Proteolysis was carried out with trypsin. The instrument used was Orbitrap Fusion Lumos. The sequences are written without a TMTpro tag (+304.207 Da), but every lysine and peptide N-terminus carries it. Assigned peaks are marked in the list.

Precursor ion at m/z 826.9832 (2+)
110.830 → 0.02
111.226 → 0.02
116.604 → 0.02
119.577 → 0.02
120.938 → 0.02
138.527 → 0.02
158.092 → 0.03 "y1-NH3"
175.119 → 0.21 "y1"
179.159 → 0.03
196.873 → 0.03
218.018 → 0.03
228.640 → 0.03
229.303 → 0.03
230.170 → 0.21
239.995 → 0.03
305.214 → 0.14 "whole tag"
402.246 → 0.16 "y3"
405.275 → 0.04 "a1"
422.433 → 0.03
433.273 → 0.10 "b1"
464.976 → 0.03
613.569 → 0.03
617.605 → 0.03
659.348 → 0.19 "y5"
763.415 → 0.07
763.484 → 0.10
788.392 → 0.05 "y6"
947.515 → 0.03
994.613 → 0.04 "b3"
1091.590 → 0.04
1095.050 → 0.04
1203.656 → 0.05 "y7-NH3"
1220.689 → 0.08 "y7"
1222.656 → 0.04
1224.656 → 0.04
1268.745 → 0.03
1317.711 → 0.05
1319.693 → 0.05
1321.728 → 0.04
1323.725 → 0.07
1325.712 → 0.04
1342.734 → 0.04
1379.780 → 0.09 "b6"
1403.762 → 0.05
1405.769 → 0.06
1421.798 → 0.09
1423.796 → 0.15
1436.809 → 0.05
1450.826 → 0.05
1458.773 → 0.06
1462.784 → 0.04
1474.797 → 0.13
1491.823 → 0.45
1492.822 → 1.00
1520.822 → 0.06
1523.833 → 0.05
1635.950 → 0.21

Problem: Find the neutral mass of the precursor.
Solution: The calculation (m/z − 1.00728) × 2 returns 1651.952 Da.

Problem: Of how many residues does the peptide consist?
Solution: Length: 8 residues.

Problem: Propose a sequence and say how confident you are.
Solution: QKEQEQVR
How sure: confident

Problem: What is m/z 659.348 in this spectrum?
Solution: m/z: 659.348 | Ion: y5 | Description: the last 5 residues (QEQVR), charge 1+

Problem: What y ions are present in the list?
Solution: y1, y3, y5, y6 and y7.